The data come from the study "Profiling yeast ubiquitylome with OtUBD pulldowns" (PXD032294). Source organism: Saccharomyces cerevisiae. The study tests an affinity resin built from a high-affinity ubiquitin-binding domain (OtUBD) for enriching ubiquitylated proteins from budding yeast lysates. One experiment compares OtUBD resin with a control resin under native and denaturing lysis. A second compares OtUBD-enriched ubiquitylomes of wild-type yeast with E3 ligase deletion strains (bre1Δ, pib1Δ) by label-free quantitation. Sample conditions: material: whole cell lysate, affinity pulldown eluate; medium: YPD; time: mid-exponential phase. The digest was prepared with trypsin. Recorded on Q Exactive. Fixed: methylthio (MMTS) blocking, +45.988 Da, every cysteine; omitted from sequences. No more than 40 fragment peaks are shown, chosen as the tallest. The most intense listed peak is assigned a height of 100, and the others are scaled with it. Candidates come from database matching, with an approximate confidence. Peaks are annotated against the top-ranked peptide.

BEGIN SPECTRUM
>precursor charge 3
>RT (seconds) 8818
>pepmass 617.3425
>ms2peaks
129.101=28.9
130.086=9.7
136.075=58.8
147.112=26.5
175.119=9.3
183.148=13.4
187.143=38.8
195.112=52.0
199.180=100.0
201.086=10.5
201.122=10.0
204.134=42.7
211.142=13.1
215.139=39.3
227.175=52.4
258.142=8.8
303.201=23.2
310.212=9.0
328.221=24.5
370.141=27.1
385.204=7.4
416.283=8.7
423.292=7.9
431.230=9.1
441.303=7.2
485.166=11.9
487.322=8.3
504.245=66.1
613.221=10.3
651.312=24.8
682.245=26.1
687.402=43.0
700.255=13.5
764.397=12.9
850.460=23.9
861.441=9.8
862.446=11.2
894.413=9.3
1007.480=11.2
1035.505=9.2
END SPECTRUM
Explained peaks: {"y1": 147.112, "y2": 204.134, "y3": 303.201, "y4": 416.283, "y5": 487.322, "y7": 687.402, "y8": 850.460, "b2": 227.175, "b3": 328.221, "b4": 441.303, "y1-H2O": 129.101, "y1-NH3": 130.086, "b3-H2O": 310.212, "b4-H2O": 423.292, "a2": 199.180, "int. IT-CO": 187.143, "int. AE": 201.086, "int. IT": 215.139, "int. AEAL": 385.204, "int. LLGM[Oxidation]": 431.230, "imm(Y)": 136.075}
Possible identities:
1) IITLLGM[Oxidation]QNYAEALVGK: high
Theoretical neutral mass: 1849.0019 Da; Explained intensity: 62%; Bond coverage: 10 of 16; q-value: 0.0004; Source protein: ATP-dependent permease PDR12 (PDR12, Q02785); Location: 962-978; Order taken from the database: L5-N9, A11-E12